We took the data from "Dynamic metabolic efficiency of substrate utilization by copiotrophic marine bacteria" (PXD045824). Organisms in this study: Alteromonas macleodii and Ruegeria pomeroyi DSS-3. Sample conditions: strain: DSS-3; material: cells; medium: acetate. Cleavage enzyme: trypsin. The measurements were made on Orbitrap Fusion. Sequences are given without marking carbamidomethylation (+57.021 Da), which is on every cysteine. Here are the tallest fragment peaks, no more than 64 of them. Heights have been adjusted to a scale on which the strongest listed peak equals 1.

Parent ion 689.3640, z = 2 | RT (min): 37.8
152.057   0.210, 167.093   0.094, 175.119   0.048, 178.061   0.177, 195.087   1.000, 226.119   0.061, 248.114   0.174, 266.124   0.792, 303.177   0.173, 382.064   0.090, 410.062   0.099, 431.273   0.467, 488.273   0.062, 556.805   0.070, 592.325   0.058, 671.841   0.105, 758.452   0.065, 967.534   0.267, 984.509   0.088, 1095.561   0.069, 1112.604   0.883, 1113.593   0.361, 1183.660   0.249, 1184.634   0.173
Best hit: GHAPQELVDQRK
Match confidence: 90%
Molecular formula: C58H96N20O19
Mass error: -1.9 ppm
Matched intensity: 63%
Backbone bonds with an ion: 4 of 11
Protein: Multidrug resistance protein MdtA-like barrel-sandwich hybrid domain-containing protein (SPO0111, Q5LWQ4)
Position in protein: 159-170
Precursor neutral mass: 1376.713 Da
Ions assigned:
- 431.273: y3+
- 758.452: y6+
- 1112.604: y9+
- 556.805: y9++
- 592.325: y10++
- 195.087: b2+
- 266.124: b3+
- 248.114: b3-H2O+
- 167.093: a2+
- 226.119: int. PQ